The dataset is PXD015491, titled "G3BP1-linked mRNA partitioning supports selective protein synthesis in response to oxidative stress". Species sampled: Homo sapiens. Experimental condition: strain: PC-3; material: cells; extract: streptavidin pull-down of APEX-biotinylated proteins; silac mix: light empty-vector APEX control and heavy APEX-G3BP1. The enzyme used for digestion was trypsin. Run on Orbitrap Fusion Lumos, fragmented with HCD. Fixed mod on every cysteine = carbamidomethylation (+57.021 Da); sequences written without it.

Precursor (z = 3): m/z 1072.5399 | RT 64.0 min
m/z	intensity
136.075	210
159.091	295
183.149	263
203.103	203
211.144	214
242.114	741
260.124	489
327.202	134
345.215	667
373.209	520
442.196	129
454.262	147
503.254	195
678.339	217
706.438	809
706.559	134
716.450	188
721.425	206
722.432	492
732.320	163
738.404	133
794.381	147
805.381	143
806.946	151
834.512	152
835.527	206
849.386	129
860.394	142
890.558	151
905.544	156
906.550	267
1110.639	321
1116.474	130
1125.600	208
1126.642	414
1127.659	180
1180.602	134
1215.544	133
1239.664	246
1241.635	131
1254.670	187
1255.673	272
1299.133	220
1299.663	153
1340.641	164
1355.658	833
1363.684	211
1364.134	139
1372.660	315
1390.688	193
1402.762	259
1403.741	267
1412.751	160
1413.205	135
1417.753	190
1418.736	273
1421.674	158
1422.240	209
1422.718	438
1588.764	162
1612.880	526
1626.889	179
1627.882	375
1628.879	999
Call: TTGIVM(+15.99)DSGDGVTHTVPIYEGYALPH(+15.99)AILR (prob. 0.30); else TTGIVM(+15.99)DSGDGVTHTVPIYEGYALP(+15.99)HAILR (prob. 0.05)
The peaks do not settle the modification site.
Measured neutral mass: 3214.598 Da
Assignments, assuming the first: Imm-Y = 136.075 | b2 = 203.103 | b3-H2O = 242.114 | b3 = 260.124 | a4 = 345.215 | b4 = 373.209 | b5-H2O = 454.262 | int PIYE = 503.254 | y6 = 722.432 | b16^2 = 794.381 | y7 = 835.527 | b9-H2O = 860.394 | y8 = 906.550 | y10 = 1126.642 | y23^2 = 1241.635 | y11 = 1255.673 | y24^2 = 1299.133 | y25-H2O^2 = 1363.684 | y25-NH3^2 = 1364.134 | b26^2 = 1372.660 | y26-H2O^2 = 1413.205 | y12 = 1418.736 | y14 = 1628.879